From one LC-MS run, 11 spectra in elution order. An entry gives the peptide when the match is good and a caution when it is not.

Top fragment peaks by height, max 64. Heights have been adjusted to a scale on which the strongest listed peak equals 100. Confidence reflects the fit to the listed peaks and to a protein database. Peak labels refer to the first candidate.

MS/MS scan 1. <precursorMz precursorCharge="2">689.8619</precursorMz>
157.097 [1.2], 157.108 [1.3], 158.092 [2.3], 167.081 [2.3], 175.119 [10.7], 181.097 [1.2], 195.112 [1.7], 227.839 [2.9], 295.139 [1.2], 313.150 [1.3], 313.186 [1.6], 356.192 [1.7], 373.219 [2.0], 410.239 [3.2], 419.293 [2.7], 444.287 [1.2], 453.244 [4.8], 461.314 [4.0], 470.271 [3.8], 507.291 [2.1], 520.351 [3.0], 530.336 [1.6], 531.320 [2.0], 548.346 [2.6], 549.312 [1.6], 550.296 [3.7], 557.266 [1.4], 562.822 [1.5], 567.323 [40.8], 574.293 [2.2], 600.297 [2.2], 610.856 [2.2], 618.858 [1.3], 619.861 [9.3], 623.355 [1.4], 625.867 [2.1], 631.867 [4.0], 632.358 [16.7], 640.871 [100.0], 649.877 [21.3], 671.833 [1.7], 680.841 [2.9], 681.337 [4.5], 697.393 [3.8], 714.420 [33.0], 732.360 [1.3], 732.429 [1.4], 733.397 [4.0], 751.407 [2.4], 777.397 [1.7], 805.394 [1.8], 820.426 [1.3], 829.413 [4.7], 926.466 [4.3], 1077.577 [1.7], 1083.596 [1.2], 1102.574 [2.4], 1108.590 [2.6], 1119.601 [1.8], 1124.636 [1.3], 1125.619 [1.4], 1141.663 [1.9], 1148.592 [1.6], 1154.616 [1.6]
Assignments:
640.871: parent-H3PO4^2
567.323: y5
714.420: b4-H3PO4
175.119: y1
453.244: y4-NH3
733.397: y7-H3PO4
461.314: b1
470.271: y4
550.296: y5-NH3
520.351: a2
548.346: b2
158.092: y1-NH3
531.320: b2-NH3
373.219: y3
195.112: internal PP
356.192: y3-NH3
549.312: y5-H2O
530.336: b2-H2O
820.426: y8-H3PO4
157.108: y1-H2O
Match: (tmtpro)-RSPS(ph)PPPTR
ID confidence: 98%
Measured neutral mass: 1377.709 Da | Order not shown by the fragments: P3-S4, P7-T8

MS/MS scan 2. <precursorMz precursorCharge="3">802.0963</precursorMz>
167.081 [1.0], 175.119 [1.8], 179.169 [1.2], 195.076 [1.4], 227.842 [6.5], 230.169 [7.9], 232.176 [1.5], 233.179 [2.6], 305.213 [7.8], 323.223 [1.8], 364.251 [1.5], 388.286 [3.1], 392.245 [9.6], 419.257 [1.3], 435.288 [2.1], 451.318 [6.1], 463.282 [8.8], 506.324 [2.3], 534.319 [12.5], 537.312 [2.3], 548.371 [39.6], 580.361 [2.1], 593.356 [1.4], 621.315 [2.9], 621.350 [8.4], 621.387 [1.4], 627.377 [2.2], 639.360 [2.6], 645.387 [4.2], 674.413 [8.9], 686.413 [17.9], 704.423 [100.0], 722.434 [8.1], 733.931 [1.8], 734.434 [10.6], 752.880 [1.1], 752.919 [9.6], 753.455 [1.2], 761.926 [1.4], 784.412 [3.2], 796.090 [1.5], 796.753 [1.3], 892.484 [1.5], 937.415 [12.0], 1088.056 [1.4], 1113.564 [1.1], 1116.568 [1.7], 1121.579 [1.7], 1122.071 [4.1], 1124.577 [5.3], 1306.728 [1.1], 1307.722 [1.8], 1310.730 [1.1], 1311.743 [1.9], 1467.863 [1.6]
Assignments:
937.415: b7
734.434: y7^2
305.213: cleaved tag
451.318: y1
621.315: b3
580.361: y2
1467.863: y7
796.090: parent-H2O^3
892.484: y11^2
621.387: y5^2
419.257: b1
Match: (tmtpro)-NSDGGSDPETQK(tmtpro)EK(tmtpro)
ID confidence: 90%
Measured neutral mass: 2403.267 Da | Order not shown by the fragments: S2-D3, G4-D7, P8-E9, T10-K12

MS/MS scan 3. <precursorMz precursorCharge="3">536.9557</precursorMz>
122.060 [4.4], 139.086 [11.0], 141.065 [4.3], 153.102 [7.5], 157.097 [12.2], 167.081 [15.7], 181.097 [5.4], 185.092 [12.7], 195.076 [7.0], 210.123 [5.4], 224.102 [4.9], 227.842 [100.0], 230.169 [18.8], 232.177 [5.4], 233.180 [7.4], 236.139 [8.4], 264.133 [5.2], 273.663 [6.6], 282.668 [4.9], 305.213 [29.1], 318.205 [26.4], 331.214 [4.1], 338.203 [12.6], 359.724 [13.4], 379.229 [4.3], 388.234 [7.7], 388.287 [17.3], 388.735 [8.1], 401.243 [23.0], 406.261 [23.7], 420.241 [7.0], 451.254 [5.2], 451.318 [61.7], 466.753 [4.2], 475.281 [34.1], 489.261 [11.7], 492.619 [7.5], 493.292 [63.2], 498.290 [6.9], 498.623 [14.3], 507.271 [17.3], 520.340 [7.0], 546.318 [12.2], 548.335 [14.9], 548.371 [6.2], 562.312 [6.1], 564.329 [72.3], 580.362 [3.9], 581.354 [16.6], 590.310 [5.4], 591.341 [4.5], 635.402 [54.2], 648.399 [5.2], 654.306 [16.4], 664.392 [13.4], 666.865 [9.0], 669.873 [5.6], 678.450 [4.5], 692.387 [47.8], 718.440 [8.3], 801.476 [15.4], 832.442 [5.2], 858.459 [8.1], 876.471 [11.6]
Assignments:
564.329: b3
493.292: b2
451.318: y1
635.402: y3
692.387: b4
475.281: b2-H2O
305.213: cleaved tag
318.205: y3^2
406.261: b1
167.081: internal PS-H2O
664.392: a4
359.724: y4-H3PO4^2
185.092: internal PS
157.097: internal PS-CO
546.318: b3-H2O
876.471: b6-H3PO4
718.440: y4-H3PO4
520.340: y2-H2O
Match: (tmtpro)-TSAQTT(ph)PSK(tmtpro)
ID confidence: 98%
Measured neutral mass: 1607.845 Da | Order not shown by the fragments: T5-T6, P7-S8

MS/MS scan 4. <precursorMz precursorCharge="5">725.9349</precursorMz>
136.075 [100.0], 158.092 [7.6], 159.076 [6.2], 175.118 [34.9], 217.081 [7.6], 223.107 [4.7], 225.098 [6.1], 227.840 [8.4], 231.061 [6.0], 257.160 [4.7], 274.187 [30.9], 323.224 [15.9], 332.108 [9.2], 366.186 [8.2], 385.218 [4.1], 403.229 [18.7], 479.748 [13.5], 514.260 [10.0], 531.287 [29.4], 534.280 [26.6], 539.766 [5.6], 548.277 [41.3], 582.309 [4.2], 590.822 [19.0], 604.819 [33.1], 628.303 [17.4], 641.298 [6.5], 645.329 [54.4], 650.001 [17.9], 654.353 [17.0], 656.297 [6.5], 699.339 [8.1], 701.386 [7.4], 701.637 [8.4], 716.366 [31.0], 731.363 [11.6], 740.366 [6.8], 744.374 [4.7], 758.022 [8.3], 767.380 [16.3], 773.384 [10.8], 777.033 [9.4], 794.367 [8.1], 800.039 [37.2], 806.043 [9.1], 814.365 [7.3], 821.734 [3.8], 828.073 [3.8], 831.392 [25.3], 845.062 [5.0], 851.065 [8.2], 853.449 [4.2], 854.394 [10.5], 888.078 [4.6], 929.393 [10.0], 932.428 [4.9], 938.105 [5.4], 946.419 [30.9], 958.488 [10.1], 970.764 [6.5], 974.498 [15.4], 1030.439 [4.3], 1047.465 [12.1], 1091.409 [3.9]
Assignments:
136.075: imm. Y
645.329: y5
548.277: b7^2
175.118: y1
604.819: b8^2
716.366: y6
274.187: y2
946.419: y8
531.287: y4
831.392: y7
403.229: y3
628.303: y5-NH3
654.353: b9^2
974.498: b15-H3PO4^2
479.748: b6^2
1047.465: y9
731.363: b4
958.488: b6
514.260: y4-NH3
929.393: y8-NH3
777.033: b18^3
332.108: internal TDD
806.043: b19^3
758.022: b17^3
366.186: b4^2
699.339: y6-NH3
217.081: internal TD
158.092: y1-NH3
814.365: y7-NH3
970.764: b23^3
231.061: internal DD
539.766: b7-NH3^2
932.428: b22^3
257.160: y2-NH3
1030.439: y9-NH3
385.218: y3-H2O
Match: (tmtpro)-HSSDINHLVTQGRES(ph)PEGSYTDDANQEVR
ID confidence: 85%
Next best: (tmtpro)-HSSDINHLVT(ph)QGRESPEGSYTDDANQEVR [10%]
Positional isomers that this scan does not fully resolve.
Measured neutral mass: 3624.638 Da | Order not shown by the fragments: H1-D4, I5-N6, T10-E17

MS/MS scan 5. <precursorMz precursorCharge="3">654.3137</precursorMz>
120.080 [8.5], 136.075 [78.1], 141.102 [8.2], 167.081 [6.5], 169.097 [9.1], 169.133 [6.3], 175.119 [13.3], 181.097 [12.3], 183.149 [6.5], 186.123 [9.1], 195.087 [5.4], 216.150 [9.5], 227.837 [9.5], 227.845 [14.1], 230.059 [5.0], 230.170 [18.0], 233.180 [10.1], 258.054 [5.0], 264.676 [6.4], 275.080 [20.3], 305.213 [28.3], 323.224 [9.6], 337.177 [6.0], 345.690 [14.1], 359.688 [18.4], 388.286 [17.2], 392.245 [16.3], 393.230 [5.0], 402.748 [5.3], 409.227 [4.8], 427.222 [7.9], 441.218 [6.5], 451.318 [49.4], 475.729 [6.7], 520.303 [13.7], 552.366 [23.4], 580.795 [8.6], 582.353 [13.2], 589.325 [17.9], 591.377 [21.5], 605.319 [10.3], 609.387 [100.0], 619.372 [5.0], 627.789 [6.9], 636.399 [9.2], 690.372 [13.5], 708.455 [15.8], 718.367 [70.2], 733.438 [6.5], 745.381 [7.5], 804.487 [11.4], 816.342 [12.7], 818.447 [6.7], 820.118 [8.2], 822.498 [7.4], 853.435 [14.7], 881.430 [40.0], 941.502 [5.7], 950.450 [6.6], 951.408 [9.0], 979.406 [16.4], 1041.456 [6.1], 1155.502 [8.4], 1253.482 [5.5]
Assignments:
609.387: y3
136.075: imm. Y
718.367: b4-H3PO4
451.318: y1
881.430: b5-H3PO4
305.213: cleaved tag
552.366: y2
591.377: y3-H2O
275.080: internal C(cam)N
589.325: b3-H3PO4
979.406: b5
392.245: b1
708.455: y4
520.303: b2
816.342: b4
804.487: y5-H2O
951.408: a5
1155.502: b7-H3PO4
822.498: y5
1041.456: b6-H3PO4
1253.482: b7
402.748: y5-H2O^2
Match: (tmtpro)-SQS(ph)EYC(cam)NVGTK(tmtpro)
ID confidence: 99%
Measured neutral mass: 1959.919 Da | Order not shown by the fragments: S3-E4

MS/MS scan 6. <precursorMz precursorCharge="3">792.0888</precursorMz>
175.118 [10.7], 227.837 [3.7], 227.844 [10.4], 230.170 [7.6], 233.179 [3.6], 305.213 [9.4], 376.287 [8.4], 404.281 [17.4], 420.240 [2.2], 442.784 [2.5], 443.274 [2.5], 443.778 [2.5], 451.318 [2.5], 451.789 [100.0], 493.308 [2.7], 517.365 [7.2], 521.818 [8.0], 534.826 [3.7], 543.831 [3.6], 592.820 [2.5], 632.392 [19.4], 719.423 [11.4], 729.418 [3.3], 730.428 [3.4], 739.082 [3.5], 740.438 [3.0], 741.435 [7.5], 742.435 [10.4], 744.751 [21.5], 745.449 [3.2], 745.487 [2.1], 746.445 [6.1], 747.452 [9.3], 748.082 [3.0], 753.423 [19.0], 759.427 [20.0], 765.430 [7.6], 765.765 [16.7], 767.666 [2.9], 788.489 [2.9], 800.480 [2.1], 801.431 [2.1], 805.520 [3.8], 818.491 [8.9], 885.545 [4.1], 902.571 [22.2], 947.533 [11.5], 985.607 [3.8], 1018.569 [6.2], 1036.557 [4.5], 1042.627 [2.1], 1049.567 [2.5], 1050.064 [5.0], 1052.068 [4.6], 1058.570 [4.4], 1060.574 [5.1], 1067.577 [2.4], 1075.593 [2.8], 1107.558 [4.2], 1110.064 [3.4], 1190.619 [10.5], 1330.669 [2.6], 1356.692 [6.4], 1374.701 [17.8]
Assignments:
451.789: y5^2
902.571: y5
759.427: parent-H3PO4^3
632.392: b3
1374.701: b11-H3PO4
404.281: b1
947.533: b6
719.423: b4
175.118: y1
1190.619: b9
305.213: cleaved tag
818.491: b5
376.287: a1
517.365: b2
1356.692: y9
1018.569: b7
885.545: y5-NH3
805.520: y4
985.607: y6-H3PO4
543.831: y7-H3PO4^2
788.489: y4-NH3
1075.593: b8
493.308: y6-H3PO4^2
592.820: y7^2
443.778: y5-NH3^2 isotope
442.784: y5-H2O^2
443.274: y5-NH3^2
800.480: b5-H2O
Match: (tmtpro)-VLDSVEAGDTT(ph)PPTK(tmtpro)R
ID confidence: 98%
Measured neutral mass: 2373.245 Da | Order not shown by the fragments: T10-T11, P13-K15

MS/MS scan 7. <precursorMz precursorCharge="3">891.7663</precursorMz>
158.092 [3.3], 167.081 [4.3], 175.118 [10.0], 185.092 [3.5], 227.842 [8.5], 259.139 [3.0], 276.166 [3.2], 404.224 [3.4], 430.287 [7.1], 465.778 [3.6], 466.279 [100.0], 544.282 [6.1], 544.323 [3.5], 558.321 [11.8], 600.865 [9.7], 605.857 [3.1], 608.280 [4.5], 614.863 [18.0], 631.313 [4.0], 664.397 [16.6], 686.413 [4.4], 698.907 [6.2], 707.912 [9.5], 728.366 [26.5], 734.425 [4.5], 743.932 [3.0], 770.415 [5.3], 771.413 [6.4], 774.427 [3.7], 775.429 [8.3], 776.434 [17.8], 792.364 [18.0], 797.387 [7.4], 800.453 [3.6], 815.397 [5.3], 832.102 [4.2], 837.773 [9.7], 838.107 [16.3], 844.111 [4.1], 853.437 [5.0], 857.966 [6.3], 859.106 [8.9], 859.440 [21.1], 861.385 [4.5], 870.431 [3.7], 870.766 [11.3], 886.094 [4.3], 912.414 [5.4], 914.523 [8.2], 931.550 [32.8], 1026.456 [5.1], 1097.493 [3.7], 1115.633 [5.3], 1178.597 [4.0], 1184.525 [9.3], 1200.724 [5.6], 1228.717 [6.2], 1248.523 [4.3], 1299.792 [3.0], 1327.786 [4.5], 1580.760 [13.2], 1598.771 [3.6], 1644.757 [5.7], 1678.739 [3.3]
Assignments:
466.279: b5^2
931.550: b5
728.366: y7-CH4SO
859.440: parent-H3PO4^3 isotope
792.364: y7
614.863: b8^2
664.397: b9^2
558.321: b7^2
175.118: y1
707.912: b10^2
859.106: parent-H3PO4^3
914.523: b5-NH3
857.966: b13^2
1228.717: b8
698.907: b10-H2O^2
544.282: y5-CH4SO
1644.757: y16-H3PO4
1200.724: a8
1115.633: b7
608.280: y5
861.385: y8-H3PO4
1327.786: b9
734.425: b11-H2O^2
686.413: b3-NH3
1248.523: y12-H3PO4
167.081: internal PS-H2O
886.094: parent-NH3^3
631.313: y6-CH4SO
870.431: parent-CH4SO^3
800.453: b12^2
185.092: internal PS
404.224: y3
1678.739: y16-CH4SO
158.092: y1-NH3
276.166: y2
605.857: b8-H2O^2
1299.792: a9
259.139: y2-NH3
Match: (tmtpro)-LRELDPSLVSANDS(ph)PSGM(ox)QTR
ID confidence: 98%
Measured neutral mass: 2672.277 Da | Order not shown by the fragments: L1-D5, P6-S7, A11-N12, P15-S16, G17-M18

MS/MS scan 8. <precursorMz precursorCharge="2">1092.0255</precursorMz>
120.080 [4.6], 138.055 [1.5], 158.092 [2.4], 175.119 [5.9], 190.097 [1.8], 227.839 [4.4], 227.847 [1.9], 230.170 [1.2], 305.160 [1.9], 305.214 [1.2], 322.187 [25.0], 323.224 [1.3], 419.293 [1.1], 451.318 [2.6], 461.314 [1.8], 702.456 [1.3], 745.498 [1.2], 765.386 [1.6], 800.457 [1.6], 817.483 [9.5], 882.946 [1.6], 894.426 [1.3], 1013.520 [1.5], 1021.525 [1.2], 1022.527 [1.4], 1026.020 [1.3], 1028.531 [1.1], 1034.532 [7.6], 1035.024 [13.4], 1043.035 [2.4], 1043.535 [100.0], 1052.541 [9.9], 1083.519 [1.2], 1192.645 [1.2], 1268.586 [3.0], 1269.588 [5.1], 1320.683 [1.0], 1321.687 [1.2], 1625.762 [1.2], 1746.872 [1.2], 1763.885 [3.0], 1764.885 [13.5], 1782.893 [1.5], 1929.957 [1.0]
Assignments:
322.187: y2
817.483: b4
175.119: y1
120.080: imm. F
1268.586: y11-H3PO4
1763.885: b13-H3PO4
158.092: y1-NH3
1043.035: parent-H3PO4^2
305.160: y2-NH3
461.314: b1
765.386: y6
800.457: b4-NH3
894.426: y7
702.456: b3
1083.519: parent-NH3^2
305.214: cleaved tag
1321.687: b9-H3PO4 isotope
1320.683: b9-H3PO4
Match: (tmtpro)-RLQDS(ph)FASETNLDFR
ID confidence: 65%
Next best: (tmtpro)-RLQDSFAS(ph)ETNLDFR [35%]
Positional isomers that this scan does not fully resolve.
Measured neutral mass: 2182.036 Da

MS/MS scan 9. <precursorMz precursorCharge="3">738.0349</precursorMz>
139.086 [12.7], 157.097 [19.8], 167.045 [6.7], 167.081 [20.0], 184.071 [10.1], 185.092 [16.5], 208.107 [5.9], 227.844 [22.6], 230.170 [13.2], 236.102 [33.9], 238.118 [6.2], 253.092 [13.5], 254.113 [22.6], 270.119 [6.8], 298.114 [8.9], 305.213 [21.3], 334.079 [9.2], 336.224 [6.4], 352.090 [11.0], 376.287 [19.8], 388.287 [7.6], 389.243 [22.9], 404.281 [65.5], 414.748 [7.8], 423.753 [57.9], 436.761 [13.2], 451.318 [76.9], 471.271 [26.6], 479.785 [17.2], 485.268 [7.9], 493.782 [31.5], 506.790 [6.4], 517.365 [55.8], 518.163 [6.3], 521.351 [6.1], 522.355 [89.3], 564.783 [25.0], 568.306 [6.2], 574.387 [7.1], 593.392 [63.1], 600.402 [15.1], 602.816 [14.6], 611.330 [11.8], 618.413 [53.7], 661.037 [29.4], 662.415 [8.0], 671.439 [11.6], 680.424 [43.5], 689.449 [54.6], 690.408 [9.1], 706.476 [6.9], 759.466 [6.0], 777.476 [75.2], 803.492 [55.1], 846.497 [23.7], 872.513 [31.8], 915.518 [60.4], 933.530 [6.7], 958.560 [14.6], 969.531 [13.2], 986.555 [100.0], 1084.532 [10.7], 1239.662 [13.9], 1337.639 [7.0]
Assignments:
986.555: b7-H3PO4
522.355: y2
451.318: y1
777.476: y5
404.281: b1
593.392: y3
423.753: y6-H3PO4^2
517.365: b2
803.492: b5
689.449: b4
618.413: b3
680.424: y4
872.513: b6-H3PO4
564.783: y8^2
846.497: y6-H3PO4
389.243: y5^2
305.213: cleaved tag
167.081: internal PS-H2O
157.097: internal PS-CO
376.287: a1
185.092: internal PS
600.402: b3-H2O
671.439: b4-H2O
352.090: internal PSS(ph)
1084.532: b7
334.079: internal PSS(ph)-H2O
662.415: y4-H2O
1337.639: b10-H3PO4
933.530: y7-H3PO4
759.466: y5-H2O
Match: (tmtpro)-VLTANS(ph)NPSS(ph)PSAAK(tmtpro)
ID confidence: 95%
Measured neutral mass: 2211.083 Da | Order not shown by the fragments: S6-N7, P8-S10

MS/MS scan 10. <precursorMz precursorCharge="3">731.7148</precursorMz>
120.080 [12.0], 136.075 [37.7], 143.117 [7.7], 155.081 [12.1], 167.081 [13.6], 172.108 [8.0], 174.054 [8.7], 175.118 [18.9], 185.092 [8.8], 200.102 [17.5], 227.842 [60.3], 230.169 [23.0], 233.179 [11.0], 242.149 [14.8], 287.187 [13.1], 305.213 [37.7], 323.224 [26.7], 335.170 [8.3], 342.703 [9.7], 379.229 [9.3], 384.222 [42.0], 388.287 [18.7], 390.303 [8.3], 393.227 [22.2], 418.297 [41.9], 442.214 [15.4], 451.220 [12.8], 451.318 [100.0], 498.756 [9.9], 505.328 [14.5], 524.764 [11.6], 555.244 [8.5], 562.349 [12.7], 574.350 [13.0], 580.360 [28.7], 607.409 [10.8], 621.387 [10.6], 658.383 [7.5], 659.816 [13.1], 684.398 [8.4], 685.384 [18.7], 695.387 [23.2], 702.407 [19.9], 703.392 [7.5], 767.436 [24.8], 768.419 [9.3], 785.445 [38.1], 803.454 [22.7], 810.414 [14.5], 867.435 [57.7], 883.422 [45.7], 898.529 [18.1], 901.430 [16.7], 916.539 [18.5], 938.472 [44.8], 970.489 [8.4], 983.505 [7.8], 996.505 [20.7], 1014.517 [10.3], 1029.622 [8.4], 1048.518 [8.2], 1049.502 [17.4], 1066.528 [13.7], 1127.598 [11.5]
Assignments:
451.318: y1
867.435: y5
883.422: b5-H2O
938.472: y6
418.297: b1
305.213: cleaved tag
580.360: y2
695.387: y3
803.454: b5-H3PO4
996.505: b6-H2O
702.407: b4-H3PO4
916.539: b6-H3PO4
200.102: internal QA
1049.502: y7-NH3
901.430: b5
242.149: internal IQ
505.328: b2
810.414: y4
1066.528: y7
574.350: b3-H3PO4
562.349: y2-H2O
524.764: y7-H2O^2
1127.598: b7
1014.517: b6
1029.622: b7-H3PO4
390.303: a1
1048.518: y7-H2O
172.108: internal QA-CO
Match: (tmtpro)-LSS(ph)QTLIQAGDDEK(tmtpro)
ID confidence: 98%
Measured neutral mass: 2192.123 Da | Order not shown by the fragments: S3-T5

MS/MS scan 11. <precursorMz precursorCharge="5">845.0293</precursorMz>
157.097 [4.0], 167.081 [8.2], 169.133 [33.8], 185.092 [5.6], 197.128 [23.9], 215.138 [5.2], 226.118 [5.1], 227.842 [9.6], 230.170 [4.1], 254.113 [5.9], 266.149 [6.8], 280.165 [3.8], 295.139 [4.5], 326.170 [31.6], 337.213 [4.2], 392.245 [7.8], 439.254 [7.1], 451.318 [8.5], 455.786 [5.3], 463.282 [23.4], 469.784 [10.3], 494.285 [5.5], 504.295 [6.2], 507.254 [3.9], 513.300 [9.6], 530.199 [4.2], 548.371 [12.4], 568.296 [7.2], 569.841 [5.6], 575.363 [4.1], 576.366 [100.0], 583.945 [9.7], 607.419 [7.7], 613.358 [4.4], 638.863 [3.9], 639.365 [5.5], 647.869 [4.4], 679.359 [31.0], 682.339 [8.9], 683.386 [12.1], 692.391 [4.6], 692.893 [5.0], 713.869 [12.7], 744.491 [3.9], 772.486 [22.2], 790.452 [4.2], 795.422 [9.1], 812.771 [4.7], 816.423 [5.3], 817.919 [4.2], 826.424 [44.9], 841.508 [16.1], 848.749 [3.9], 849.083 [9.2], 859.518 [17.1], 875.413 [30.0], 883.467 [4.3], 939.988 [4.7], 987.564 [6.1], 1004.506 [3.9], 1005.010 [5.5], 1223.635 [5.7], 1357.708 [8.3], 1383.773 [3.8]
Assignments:
576.366: b3
826.424: y12-H3PO4^2
169.133: internal PV-CO
326.170: internal PVE
679.359: y9^2
875.413: y12^2
197.128: internal PV
463.282: b2
772.486: b5
841.508: b6-H3PO4
713.869: y10-H3PO4^2
548.371: a3
583.945: y12^3
849.083: y19^3 isotope
682.339: internal PVEIEN
451.318: y1
1357.708: y9
167.081: internal PS-H2O
392.245: b1
607.419: y2
568.296: internal PVEIE
439.254: internal PVEI
987.564: y5
1223.635: y19-H3PO4^2
185.092: internal PS
1005.010: y15-H3PO4^2 isotope
494.285: y5^2
226.118: internal PQ
939.988: y14-H3PO4^2
157.097: internal PS-CO
744.491: a5
848.749: y19^3
1004.506: y15-H3PO4^2
1383.773: b12-H3PO4
Match: (tmtpro)-SALPVS(ph)PSISSAPVPVEIENLPQS(ph)PGTDQHDRK(tmtpro)
ID confidence: 99%
Measured neutral mass: 4220.110 Da | Order not shown by the fragments: P4-V5, S6-V14, P15-L21, P22-S24, P25-D28, Q29-D31

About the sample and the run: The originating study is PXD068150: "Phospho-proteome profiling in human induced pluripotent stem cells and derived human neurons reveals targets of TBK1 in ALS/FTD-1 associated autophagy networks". Sample organism: Homo sapiens. The study identifies TBK1 phosphorylation targets linked to ALS/FTD by comparing isogenic induced pluripotent stem cell lines with different TBK1 genotypes, both as proliferating stem cells and as induced excitatory neurons. Samples were multiplexed with TMTpro 18-plex labels and analysed by phosphoproteomics normalised to protein abundance. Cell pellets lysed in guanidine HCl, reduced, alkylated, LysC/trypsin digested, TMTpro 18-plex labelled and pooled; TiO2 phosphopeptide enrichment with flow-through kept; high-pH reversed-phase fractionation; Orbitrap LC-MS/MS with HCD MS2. Sample details: method: TMTpro 18-plex, Orbitrap HCD MS2. Proteolytic enzyme: trypsin. The spectra were recorded with HCD fragmentation.